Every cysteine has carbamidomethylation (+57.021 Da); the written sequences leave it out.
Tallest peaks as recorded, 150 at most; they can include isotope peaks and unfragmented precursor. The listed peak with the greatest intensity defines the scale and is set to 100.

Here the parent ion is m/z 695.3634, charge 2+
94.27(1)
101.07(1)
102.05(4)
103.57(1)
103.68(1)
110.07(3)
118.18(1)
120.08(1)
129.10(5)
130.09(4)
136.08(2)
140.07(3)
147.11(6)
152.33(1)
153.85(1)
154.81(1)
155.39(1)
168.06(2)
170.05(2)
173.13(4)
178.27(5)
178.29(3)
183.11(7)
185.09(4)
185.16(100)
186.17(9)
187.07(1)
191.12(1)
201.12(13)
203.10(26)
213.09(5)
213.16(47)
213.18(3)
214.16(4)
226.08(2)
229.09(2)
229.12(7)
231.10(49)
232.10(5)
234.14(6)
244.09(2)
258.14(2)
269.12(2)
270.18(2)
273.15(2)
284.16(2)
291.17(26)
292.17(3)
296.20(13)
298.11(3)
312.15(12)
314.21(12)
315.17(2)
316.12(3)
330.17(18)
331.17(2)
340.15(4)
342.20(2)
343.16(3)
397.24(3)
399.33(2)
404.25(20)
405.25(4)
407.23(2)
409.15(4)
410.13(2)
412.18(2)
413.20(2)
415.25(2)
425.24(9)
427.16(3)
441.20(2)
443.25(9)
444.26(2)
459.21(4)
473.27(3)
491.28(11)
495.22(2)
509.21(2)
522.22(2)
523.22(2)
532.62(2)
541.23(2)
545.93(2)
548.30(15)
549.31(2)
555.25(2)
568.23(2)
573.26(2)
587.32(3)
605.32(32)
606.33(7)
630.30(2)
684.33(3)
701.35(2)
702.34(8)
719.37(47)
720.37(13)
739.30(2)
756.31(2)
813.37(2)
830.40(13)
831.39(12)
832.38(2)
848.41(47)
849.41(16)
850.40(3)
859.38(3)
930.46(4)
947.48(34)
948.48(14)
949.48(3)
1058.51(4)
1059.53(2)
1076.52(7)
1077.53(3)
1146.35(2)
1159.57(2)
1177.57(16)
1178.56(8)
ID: LVTEVENGGSLGSK
Confidence: high, 99%
Formula: C58H100N16O23
Error: -1.8 ppm
Share of listed intensity explained: 86%
Bond coverage: 12 of 13
Precursor neutral mass: 1388.712 Da
Specificity: one end was not made by the enzyme
Order not shown by the fragments: L1-V2
Identified fragments: imm(E) = 102.05 | y_1-H2O = 129.10 | y_1-NH3 = 130.09 | y_1 = 147.11 | internal VT-CO = 173.13 | internal VT-H2O = 183.11 | a_2 = 185.16 | a_2 13C = 186.17 | internal VT = 201.12 | internal TE-CO = 203.10 | internal TE-H2O = 213.09 | b_2 = 213.16 | b_2 13C = 214.16 | internal EN-H2O = 226.08 | internal NGG = 229.09 | internal EV = 229.12 | internal TE = 231.10 | internal TE 13C = 232.10 | y_2 = 234.14 | internal EN = 244.09 | internal GSL = 258.14 | y_3-H2O = 273.15 | y_3 = 291.17 | y_3 13C = 292.17 | b_3-H2O = 296.20 | internal VTE-H2O = 312.15 | b_3 = 314.21 | internal GGSL = 315.17 | internal NGGS = 316.12 | internal VTE = 330.17 | internal VTE 13C = 331.17 | internal VEN = 343.16 | y_4 = 404.25 | y_4 13C = 405.25 | a_4 = 415.25 | b_4-H2O = 425.24 | b_4 = 443.25 | internal TEVE = 459.21 | y_5-H2O = 473.27 | y_5 = 491.28 | y_6 = 548.30 | y_6 13C = 549.31 | y_7-H2O = 587.32 | y_7 = 605.32 | y_7 13C = 606.33 | y_8-NH3 = 702.34 | y_8 = 719.37 | y_8 13C = 720.37 | y_9-H2O = 830.40 | y_9-NH3 = 831.39 | y_9 = 848.41 | y_9 13C = 849.41 | y_10-NH3 = 930.46 | y_10 = 947.48 | y_10 13C = 948.48 | y_10 13C2 = 949.48 | y_11-H2O = 1058.51 | y_11 = 1076.52 | y_11 13C = 1077.53 | y_12 = 1177.57 | y_12 13C = 1178.56

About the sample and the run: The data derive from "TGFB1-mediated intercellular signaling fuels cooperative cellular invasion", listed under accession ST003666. organism=Homo sapiens. Conditioned media from leader and follower cultures; label-free LC-MS/MS proteomics on Orbitrap Fusion Lumos, searched against human UniProtKB/Swiss-Prot. Conditions of this sample: material: conditioned medium; strain: follower subpopulation. enzyme=trypsin. MS2 spectra: HCD, acquired on Thermo Orbitrap Fusion Lumos Tribrid.